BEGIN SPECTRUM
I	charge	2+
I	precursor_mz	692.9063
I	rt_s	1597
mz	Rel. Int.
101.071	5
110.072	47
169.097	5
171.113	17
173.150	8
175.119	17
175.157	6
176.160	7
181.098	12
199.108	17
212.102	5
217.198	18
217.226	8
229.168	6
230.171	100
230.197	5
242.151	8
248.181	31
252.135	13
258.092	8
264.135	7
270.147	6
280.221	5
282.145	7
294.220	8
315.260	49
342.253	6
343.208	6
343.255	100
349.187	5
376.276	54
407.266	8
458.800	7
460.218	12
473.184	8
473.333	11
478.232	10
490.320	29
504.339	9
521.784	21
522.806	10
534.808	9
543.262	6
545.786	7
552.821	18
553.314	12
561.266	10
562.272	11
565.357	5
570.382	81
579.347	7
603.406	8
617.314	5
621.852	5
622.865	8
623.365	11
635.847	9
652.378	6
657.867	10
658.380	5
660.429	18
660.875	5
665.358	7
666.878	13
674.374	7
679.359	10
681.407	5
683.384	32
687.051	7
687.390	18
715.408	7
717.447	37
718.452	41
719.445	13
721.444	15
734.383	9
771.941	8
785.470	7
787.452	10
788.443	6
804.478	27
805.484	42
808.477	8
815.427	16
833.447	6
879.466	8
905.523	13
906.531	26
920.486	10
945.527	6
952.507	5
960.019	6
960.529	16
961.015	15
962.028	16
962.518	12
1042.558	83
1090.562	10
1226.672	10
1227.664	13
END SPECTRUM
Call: (tmt)-IPC(cam)SQPPK(tmt)
Match confidence: 90%
Other candidates: none
PTMs: a TMT 6/10/11-plex tag on the N-terminus, carbamidomethylation on C3 and a TMT 6/10/11-plex tag on K8; Calculated mass: 1383.7950 Da; Explained intensity: 34%; Bond coverage: 5 of 7; Residues the ladder does not order: P2-C3, S4-Q5
Interpreted peaks: y1 = 376.28; y2 = 473.33; y3 = 570.38; y5 = 785.47; y7 = 1042.56; y7²⁺ = 521.78; b1 = 343.26; b5 = 815.43; y4-NH3 = 681.41; a1 = 315.26; internal PC(cam)SQ = 473.18; imm Q = 101.07; whole tag = 230.17

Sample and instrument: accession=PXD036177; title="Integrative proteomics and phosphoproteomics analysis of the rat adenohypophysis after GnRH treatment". The sample material stems from Rattus norvegicus. The sample: material: adenohypophysis; multiplexed conditions: negative control and GnRH (gonadorelin) treated. Digestion enzyme: trypsin. The instrument in this experiment was Q Exactive HF; ions were fragmented by HCD.